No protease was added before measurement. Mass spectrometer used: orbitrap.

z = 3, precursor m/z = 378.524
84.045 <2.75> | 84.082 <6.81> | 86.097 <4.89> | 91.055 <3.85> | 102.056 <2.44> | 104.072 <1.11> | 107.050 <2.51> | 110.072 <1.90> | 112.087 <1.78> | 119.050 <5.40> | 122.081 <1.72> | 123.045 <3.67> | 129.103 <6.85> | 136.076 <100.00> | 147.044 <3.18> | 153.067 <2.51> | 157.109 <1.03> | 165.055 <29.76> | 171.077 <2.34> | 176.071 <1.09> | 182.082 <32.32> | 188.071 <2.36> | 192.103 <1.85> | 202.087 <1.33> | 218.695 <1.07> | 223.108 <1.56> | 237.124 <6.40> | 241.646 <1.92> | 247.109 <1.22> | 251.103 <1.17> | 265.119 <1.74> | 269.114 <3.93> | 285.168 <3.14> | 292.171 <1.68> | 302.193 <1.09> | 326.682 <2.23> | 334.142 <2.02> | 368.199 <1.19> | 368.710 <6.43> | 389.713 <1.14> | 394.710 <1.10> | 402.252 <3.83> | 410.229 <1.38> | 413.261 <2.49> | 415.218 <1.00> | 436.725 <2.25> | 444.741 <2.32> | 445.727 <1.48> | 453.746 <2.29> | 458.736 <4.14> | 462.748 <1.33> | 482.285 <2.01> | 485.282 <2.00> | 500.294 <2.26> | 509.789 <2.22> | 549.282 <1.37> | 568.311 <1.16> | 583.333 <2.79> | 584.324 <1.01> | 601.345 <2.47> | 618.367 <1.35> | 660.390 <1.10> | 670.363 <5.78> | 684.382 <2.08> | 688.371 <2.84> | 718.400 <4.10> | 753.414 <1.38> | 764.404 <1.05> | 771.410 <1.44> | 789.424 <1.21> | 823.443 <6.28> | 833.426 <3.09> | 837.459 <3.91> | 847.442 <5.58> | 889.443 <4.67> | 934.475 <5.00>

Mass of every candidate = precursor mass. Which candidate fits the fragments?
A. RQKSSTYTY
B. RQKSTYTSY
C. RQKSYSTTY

B - RQKSTYTSY. Matching the b and y ions to the spectrum gives 5 for A, 7 for B and 4 for C.

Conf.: very strong
Peak assignments: immonium Q-NH3 at 84.045, immonium K-NH3 at 84.082, immonium R-NH3 at 112.087, immonium Y at 136.076, y1 at 182.082, int. TY-CO at 237.124, b4-H2O^2 at 241.646, int. TY-H2O at 247.109, y2-H2O at 251.103, int. TY at 265.119, y2 at 269.114, b2 at 285.168, b5-H2O^2 at 292.171, b3 at 413.261, b4-H2O at 482.285, b4 at 500.294, b5-H2O at 583.333, b5-NH3 at 584.324, b5 at 601.345, b6 at 764.404, b7-H2O at 847.442, b8-H2O at 934.475